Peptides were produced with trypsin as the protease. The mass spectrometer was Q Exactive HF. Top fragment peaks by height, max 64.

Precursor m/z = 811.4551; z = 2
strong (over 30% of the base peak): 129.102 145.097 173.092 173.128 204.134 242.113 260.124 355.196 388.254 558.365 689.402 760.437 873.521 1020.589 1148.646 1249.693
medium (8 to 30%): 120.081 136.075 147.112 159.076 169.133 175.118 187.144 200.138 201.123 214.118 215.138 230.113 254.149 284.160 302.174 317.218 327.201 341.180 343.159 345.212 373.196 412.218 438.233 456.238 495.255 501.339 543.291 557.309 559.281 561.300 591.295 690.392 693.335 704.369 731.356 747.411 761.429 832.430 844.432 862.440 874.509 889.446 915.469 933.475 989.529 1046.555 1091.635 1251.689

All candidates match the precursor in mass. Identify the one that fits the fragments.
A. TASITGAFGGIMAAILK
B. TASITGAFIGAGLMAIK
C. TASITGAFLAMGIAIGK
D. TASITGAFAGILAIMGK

The answer is TASITGAFLAMGIAIGK, option C. b and y ions matched to peaks: 8 for A, 9 for B, 15 for C and 9 for D.

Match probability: 99%
Annotated peaks: [(120.08, "immonium F"), (129.10, "y1-H2O"), (145.10, "a2"), (147.11, "y1"), (159.08, "AS internal"), (173.09, "b2"), (173.13, "SI-CO internal"), (187.14, "IT-CO internal"), (201.12, "SI internal"), (204.13, "y2"), (215.14, "IT internal"), (230.11, "TGA internal"), (242.11, "b3-H2O"), (260.12, "b3"), (317.22, "y3"), (355.20, "b4-H2O"), (388.25, "y4"), (501.34, "y5"), (558.37, "y6"), (689.40, "y7"), (760.44, "y8"), (873.52, "y9"), (1020.59, "y10"), (1091.64, "y11"), (1148.65, "y12"), (1249.69, "y13")]